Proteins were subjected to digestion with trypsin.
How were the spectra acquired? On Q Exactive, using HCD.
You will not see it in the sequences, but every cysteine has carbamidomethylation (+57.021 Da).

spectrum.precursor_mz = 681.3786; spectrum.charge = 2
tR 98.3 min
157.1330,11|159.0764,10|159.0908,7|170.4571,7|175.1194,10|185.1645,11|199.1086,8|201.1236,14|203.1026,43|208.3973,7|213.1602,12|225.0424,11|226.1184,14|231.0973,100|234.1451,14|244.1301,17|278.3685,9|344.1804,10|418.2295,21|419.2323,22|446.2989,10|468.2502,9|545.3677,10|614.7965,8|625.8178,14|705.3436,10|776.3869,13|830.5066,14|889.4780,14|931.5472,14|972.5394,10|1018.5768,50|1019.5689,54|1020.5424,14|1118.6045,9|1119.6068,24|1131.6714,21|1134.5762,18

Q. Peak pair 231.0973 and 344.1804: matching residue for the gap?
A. The gap amounts to 113.0831; the matching residue is leucine or isoleucine (L/I) at residue mass 113.0841.

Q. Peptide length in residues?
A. 13 amino acid residues.

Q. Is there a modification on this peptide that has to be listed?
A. None to report.

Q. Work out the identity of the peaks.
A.
* 231.0973 = b2
* 1018.5768 = y10
* 203.1026 = a2
* 1131.6714 = y11
* 234.1451 = y2
* 931.5472 = y9
* 830.5066 = y8
* 201.1236 = internal-IS
* 213.1602 = internal-IV
* 185.1645 = internal-IV-28
* 344.1804 = b3
* 446.2989 = y4
* 159.0764 = internal-TG
* 545.3677 = y5

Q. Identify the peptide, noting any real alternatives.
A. TEISTGDIVLVSK (0.99)

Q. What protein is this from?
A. Helicase SMUBP-2/HCS1 1B domain-containing protein (aq_791, O66980), residues 79 to 91.